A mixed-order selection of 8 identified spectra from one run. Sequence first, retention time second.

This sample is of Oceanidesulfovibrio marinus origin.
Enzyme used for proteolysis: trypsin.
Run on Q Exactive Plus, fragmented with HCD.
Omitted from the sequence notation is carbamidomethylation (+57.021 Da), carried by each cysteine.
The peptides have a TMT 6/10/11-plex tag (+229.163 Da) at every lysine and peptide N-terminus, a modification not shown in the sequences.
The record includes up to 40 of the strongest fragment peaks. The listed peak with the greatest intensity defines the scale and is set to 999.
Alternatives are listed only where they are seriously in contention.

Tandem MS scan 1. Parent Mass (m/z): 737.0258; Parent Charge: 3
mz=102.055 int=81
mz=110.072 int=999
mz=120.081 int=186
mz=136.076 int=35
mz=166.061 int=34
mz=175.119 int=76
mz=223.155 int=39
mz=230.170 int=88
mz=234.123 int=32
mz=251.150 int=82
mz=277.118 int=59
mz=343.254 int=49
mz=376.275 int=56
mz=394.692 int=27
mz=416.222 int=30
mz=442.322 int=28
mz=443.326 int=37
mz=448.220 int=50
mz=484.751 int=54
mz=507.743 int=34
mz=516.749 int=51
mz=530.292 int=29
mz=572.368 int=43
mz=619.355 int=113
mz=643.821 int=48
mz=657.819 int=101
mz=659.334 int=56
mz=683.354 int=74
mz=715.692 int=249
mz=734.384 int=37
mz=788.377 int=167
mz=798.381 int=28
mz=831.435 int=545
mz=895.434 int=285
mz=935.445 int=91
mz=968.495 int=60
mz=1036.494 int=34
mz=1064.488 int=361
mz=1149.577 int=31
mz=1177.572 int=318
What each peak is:
175.119: y1
683.354: y5
798.381: y6
895.434: y7
448.220: y7^2+
516.749: y8^2+
530.292: b2
659.334: b3
788.377: b4
935.445: b5
1064.488: b6
1177.572: b7
657.819: b8^2+
619.355: y5-CH4SO
734.384: y6-CH4SO
831.435: y7-CH4SO
416.222: y7-CH4SO^2+
968.495: y8-CH4SO
484.751: y8-CH4SO^2+
507.743: y8-H2O^2+
1036.494: a6
1149.577: a7
715.692: precursor-CH4SO^3+
223.155: internal LH-CO
251.150: internal LH
277.118: internal EF
102.055: imm E
110.072: imm H
120.081: imm F
230.170: cleaved tag
Proposed peptide: WNEEFELHPDTIFM(+15.99)R (confidence 99%)
RT: 46.9 min

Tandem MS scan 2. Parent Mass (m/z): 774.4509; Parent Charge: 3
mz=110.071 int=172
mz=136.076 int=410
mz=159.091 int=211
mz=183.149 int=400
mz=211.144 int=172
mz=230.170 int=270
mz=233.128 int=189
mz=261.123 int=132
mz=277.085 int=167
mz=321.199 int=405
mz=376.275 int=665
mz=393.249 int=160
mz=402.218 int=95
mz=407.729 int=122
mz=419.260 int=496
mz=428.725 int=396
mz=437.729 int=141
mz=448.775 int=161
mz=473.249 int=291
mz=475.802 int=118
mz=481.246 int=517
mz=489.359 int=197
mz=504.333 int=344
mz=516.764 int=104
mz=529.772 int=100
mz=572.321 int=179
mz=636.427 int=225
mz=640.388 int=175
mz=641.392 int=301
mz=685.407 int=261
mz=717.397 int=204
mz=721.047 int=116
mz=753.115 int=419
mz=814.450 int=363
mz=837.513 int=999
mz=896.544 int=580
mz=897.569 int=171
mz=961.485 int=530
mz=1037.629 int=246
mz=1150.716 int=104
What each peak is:
376.275: y1
504.333: y2
641.392: y3
321.199: y3^2+
837.513: y5
419.260: y5^2+
475.802: y6^2+
1037.629: y7
1150.716: y8
402.218: b2
572.321: b4
685.407: b5
814.450: b6
961.485: b7
753.115: precursor-CH4SO^3+
183.149: internal PL-CO
211.144: internal PL
277.085: internal EM(+15.99)
110.071: imm H
230.170: cleaved tag
Proposed peptide: GDLGLEM(+15.99)PLISLPVHQK (confidence 99%)
RT: 47.9 min

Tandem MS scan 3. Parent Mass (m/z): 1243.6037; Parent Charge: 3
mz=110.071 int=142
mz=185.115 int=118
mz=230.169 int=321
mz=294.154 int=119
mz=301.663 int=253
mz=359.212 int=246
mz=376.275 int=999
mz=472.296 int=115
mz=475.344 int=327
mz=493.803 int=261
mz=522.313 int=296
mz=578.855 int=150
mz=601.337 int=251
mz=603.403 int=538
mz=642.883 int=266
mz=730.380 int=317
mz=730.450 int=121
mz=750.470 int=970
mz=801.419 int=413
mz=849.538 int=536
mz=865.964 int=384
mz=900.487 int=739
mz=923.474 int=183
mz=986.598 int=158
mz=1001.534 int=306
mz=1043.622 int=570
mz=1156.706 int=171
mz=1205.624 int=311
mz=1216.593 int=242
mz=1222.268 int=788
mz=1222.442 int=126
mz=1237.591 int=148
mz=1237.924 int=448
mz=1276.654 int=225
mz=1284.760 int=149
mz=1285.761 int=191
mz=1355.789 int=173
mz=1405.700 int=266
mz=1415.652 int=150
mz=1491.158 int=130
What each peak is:
376.275: y1
475.344: y2
603.403: y4
750.470: y5
849.538: y6
986.598: y7
493.803: y7^2+
1043.622: y8
522.313: y8^2+
1156.706: y9
578.855: y9^2+
1284.760: y11
642.883: y11^2+
1355.789: y12
865.964: y15^2+
923.474: y16^2+
359.212: b1
472.296: b2
601.337: b3
730.380: b4
801.419: b5
900.487: b6
1001.534: b7
1205.624: b9
1276.654: b10
1405.700: b11
1222.268: precursor-CH4SO^3+
1237.591: precursor-H2O^3+
1237.924: precursor-NH3^3+
294.154: internal GHV
110.071: imm H
230.169: cleaved tag
1285.761: y11 iso1
Proposed peptide: ELEEAVTGFAESM(+15.99)EDDCNTAGAIGHVFGAVK (confidence 99%)
RT: 52.3 min

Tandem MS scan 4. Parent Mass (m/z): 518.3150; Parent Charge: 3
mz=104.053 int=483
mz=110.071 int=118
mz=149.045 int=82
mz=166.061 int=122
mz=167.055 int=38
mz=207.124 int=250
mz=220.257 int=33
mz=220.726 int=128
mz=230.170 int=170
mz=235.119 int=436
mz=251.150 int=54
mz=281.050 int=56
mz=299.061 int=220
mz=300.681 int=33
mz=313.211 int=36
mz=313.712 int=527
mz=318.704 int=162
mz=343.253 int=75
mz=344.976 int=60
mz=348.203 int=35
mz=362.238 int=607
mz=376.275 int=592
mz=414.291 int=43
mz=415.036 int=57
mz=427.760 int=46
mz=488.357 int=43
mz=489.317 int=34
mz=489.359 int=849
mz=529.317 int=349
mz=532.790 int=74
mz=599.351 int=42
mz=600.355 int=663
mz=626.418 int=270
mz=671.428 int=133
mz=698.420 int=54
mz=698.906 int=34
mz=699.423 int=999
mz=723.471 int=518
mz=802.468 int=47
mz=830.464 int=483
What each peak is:
376.275: y1
489.359: y2
626.418: y3
313.712: y3^2+
723.471: y4
362.238: y4^2+
427.760: y5^2+
343.253: b1
414.291: b2
529.317: b3
600.355: b4
699.423: b5
830.464: b6
532.790: b8^2+
671.428: a5
802.468: a6
207.124: internal PH-CO
235.119: internal PH
251.150: internal HL
348.203: internal PHL
104.053: imm M
110.071: imm H
230.170: cleaved tag
Proposed peptide: LADAVMPHLK (confidence 99%)
RT: 40.1 min

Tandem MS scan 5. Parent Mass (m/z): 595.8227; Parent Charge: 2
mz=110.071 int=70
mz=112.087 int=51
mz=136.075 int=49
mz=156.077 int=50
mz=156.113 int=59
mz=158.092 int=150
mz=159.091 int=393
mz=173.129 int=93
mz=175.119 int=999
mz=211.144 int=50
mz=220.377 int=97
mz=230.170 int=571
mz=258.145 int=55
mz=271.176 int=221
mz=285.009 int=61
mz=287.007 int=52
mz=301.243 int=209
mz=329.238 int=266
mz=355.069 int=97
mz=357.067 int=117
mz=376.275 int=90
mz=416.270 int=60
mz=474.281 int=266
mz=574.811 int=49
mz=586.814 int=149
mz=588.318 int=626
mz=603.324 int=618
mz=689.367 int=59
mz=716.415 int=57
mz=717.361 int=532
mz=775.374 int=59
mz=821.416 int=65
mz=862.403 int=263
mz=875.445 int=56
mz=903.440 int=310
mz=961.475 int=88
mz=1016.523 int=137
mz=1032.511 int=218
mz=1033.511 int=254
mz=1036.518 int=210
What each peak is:
175.119: y1
474.281: y3
603.324: y4
775.374: y6
862.403: y7
329.238: b1
416.270: b2
588.318: b4
717.361: b5
903.440: b6
1016.523: b7
158.092: y1-NH3
271.176: y2-NH3
301.243: a1
689.367: a5
875.445: a6
586.814: precursor-H2O^2+
112.087: imm R-NH3
159.091: imm W
230.170: cleaved tag
Proposed peptide: VSGDEWLR (confidence 99%)
RT: 31.0 min

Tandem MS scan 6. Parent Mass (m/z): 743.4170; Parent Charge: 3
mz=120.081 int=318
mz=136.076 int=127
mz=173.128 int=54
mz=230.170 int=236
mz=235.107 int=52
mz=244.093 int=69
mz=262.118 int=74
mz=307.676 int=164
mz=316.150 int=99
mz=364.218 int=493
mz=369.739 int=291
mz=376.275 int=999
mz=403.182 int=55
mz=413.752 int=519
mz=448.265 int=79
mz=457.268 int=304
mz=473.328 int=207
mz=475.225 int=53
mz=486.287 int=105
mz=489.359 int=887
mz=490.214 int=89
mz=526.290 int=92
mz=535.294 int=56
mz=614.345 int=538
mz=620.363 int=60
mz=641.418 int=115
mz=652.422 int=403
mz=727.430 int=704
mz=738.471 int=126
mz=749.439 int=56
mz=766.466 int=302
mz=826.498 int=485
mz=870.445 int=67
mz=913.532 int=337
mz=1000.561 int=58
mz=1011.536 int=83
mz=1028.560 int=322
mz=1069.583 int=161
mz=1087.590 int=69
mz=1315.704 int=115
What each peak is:
376.275: y1
489.359: y2
652.422: y3
766.466: y4
457.268: y5^2+
1028.560: y6
486.287: b3
614.345: b4
727.430: b5
826.498: b6
913.532: b7
1000.561: b8
1087.590: b9
1315.704: b11
749.439: y4-NH3
1011.536: y6-NH3
1069.583: b9-H2O
262.118: internal FN
316.150: internal SID
403.182: internal SSID
120.081: imm F
136.076: imm Y
230.170: cleaved tag
Proposed peptide: QGAQLVSSSIDFNYLK (confidence 99%)
RT: 48.7 min

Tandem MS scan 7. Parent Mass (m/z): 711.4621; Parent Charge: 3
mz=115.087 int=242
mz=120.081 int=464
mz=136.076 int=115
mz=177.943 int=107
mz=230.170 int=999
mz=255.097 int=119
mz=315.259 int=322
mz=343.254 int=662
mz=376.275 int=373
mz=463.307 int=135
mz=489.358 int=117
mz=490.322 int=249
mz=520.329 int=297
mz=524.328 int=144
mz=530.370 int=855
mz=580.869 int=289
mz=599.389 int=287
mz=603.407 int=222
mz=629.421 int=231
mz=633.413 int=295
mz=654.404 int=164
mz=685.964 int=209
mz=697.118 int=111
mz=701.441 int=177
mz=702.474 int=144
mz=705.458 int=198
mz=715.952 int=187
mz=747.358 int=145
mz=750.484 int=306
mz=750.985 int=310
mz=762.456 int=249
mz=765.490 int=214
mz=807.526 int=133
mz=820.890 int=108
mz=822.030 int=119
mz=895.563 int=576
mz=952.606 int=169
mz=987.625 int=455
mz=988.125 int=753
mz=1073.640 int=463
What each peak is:
376.275: y1
463.307: y2
520.329: y3
633.413: y4
762.456: y5
1073.640: y8
715.952: y9^2+
765.490: y10^2+
822.030: y11^2+
895.563: y12^2+
343.254: b1
490.322: b2
603.407: b3
702.474: b4
530.370: b5^2+
629.421: b7^2+
685.964: b8^2+
750.484: b9^2+
315.259: a1
705.458: precursor-H2O^3+
120.081: imm F
230.170: cleaved tag
750.985: b9^2+ iso1
Proposed peptide: IFIVKPTIELGSK (confidence 99%)
RT: 52.0 min

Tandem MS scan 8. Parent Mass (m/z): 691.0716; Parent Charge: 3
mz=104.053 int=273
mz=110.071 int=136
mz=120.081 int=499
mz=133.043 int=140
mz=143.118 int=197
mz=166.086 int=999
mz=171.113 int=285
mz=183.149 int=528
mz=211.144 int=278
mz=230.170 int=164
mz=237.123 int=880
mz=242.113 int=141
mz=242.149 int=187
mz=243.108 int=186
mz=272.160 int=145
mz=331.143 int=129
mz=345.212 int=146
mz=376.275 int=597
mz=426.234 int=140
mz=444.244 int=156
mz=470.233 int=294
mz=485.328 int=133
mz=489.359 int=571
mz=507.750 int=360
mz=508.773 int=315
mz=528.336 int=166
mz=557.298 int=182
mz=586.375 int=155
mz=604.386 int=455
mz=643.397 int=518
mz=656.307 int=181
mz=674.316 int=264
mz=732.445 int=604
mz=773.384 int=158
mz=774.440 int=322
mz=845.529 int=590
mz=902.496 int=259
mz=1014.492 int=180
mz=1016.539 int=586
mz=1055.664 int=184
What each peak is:
376.275: y1
489.359: y2
604.386: y3
732.445: y4
845.529: y5
1055.664: y7
528.336: y7^2+
485.328: b3
586.375: b4
643.397: b5
774.440: b6
902.496: b7
1016.539: b8
183.149: internal PI-CO
211.144: internal PI
242.149: internal IQ
243.108: internal QN
104.053: imm M
230.170: cleaved tag
Proposed peptide: IAATGMQNPIIQDLK (confidence 99%)
RT: 49.9 min